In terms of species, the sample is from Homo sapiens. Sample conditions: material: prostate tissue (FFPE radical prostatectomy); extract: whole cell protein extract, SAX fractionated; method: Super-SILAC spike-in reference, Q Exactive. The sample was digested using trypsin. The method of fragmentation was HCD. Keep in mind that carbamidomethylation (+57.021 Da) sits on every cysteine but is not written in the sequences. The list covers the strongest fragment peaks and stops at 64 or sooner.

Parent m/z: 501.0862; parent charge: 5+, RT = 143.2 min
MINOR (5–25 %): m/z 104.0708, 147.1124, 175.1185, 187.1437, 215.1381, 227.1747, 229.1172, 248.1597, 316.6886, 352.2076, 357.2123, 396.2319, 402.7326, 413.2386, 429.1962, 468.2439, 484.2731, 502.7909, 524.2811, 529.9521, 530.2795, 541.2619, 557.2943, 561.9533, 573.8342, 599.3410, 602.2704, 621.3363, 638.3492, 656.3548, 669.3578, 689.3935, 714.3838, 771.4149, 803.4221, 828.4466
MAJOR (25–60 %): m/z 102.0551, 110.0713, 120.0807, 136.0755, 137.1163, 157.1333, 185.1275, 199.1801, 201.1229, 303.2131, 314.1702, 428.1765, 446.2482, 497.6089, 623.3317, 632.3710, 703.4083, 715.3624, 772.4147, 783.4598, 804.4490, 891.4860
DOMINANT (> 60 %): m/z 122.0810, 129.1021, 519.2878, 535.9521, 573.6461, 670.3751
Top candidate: LKDLEALLN(deam)SKEAALSTALSEKR
Conf.: 0.55
Not ruled out: LKDLEALLNSKEAALSTALSEKR picked at isotope +1, probability 0.45
Deamidation and a 13C precursor both add about 1 Da.
Protein match: Prelamin-A/C (LMNA, P02545)
Position in protein: 134-156
Taxon: Homo sapiens
Ions assigned for the leading candidate: 102.0551 is E immonium; 157.1333 is AL-CO internal; 175.1185 is y(1); 185.1275 is AL internal; 199.1801 is LL-CO internal; 201.1229 is LS internal; 227.1747 is LL internal; 229.1172 is DL internal; 303.2131 is y(2); 314.1702 is LEA internal; 316.6886 is y(5)^2; 352.2076 is y(6)^2; 357.2123 is b(3); 402.7326 is y(7)^2; 413.2386 is ALLN(deam) internal; 429.1962 is DLEA internal; 446.2482 is y(8)^2; 497.6089 is y(14)^3; 502.7909 is y(9)^2; 519.2878 is y(4); 535.9521 is y(15)^3; 573.6461 is y(16)^3; 599.3410 is b(5); 632.3710 is y(5); 638.3492 is y(12)^2; 670.3751 is b(6); 703.4083 is y(6); 783.4598 is b(7); 803.4221 is y(15)^2; 804.4490 is y(7); 891.4860 is y(8)